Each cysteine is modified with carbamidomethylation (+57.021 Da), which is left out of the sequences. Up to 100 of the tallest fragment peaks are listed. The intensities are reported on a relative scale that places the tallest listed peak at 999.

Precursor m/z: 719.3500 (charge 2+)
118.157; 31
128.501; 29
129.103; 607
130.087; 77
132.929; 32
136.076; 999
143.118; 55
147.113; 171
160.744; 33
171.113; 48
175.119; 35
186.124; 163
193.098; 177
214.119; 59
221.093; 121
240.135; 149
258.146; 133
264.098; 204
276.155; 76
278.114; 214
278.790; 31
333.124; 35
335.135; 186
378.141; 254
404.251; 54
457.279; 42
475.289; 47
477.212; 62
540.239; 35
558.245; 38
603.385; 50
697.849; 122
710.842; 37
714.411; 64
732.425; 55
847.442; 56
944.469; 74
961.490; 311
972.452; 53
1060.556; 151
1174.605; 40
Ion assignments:
m/z 147.113: y1 +K
m/z 276.155: y2 +E
m/z 404.251: y3 +K
m/z 475.289: y4 +A
m/z 603.385: y5 +K
m/z 732.425: y6 +E
m/z 847.442: y7 +D
m/z 961.490: y8 +N
m/z 1060.556: y9 +V
m/z 1174.605: y10 +N
m/z 264.098: b2 +[Carbamyl]-GY
m/z 378.141: b3 +N
m/z 477.212: b4 +V
m/z 129.103: y1-18
m/z 130.087: y1-17
m/z 258.146: y2-18
m/z 457.279: y4-18
m/z 714.411: y6-18
m/z 944.469: y8-17
m/z 710.842: prec-17^2
m/z 186.124: internal-NV-28
m/z 214.119: internal-NV
m/z 278.114: internal-YN
m/z 136.076: immonium Y
Top hit: [Carbamyl]-GYNVNDEKAKEK, probability 99%
Calculated monoisotopic mass: 1436.6896 Da
Precursor error: -2.9 ppm
Bond coverage: 10 of 11
Source protein: Brain acid soluble protein 1 (BASP1, P80723)
Precursor neutral mass: 1436.685 Da
Order taken from the database: G1-Y2

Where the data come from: Sample species: Homo sapiens. Sample conditions: material: lung tissue; clinical group: lung squamous cell carcinoma tumor; method: label-free LC-MS/MS, Q Exactive, basic reversed-phase fractionation; fraction: bRPLC fraction 07. Proteolysis: trypsin. The method of fragmentation was HCD.